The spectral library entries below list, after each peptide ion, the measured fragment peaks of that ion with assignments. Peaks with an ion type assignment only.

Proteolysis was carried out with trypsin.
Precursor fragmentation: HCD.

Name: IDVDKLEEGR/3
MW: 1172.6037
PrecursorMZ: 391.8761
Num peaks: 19
175.1198 23 y1
187.1078 70 DV-CO internal
201.1244 20 a2
215.1036 19 DV internal
229.1196 14 b2
232.1418 21 y2
244.1307 27 DK internal
361.1847 13 y3
366.2064 30 y6^2+
423.7220 27 y7^2+
473.2537 13 y8^2+
473.7547 16 y8^2+ M+1
490.2264 53 y4
522.2593 11 y9-NH3^2+
530.7679 59 y9^2+
603.3112 100 y5
713.3941 25 y6-H2O
731.4077 22 y6
846.4432 50 y7
Certainty: firm, 99%

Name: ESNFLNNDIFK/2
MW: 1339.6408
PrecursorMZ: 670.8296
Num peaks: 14
147.1133 71 y1
189.0883 23 a2
199.0714 51 b2-H2O
217.0826 26 b2
294.1813 53 y2
313.1149 80 b3-H2O
344.1226 35 NND internal
457.2055 44 LNND internal
460.1805 24 b4-H2O
636.3384 22 y5
733.3505 24 y6-NH3
750.3792 100 y6
863.4606 98 y7
1010.5402 32 y8
Certainty: firm, 99%

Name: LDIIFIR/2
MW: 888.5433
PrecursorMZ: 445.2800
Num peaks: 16
120.0807 51 immonium F
175.1195 44 y1
199.1815 19 II-CO internal
201.1236 40 a2
227.1778 8 II internal
229.1189 51 b2
233.1662 12 IF-CO internal
261.1609 15 IF internal
271.1778 11 y2-NH3
288.2032 10 y2
342.2029 15 b3
418.2449 10 y3-NH3
435.2721 78 y3
548.3578 100 y4
661.4410 99 y5
776.4669 94 y6
Certainty: good, 95%

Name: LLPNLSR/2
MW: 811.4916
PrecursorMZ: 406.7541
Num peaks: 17
86.0966 100 immonium L/I
175.1186 6 y1
183.1142 2 LS-H2O internal
199.1808 31 a2
201.1238 3 LS internal
212.1030 6 PN internal
227.1759 7 b2
262.1533 2 y2
285.1576 4 y5-NH3^2+
293.6695 36 y5^2+
325.1868 3 LPN internal
350.2162 3 y6^2+
375.2387 7 y3
438.2727 3 b4
489.2778 14 y4
569.3096 3 y5-NH3
586.3317 55 y5
Certainty: firm, 99%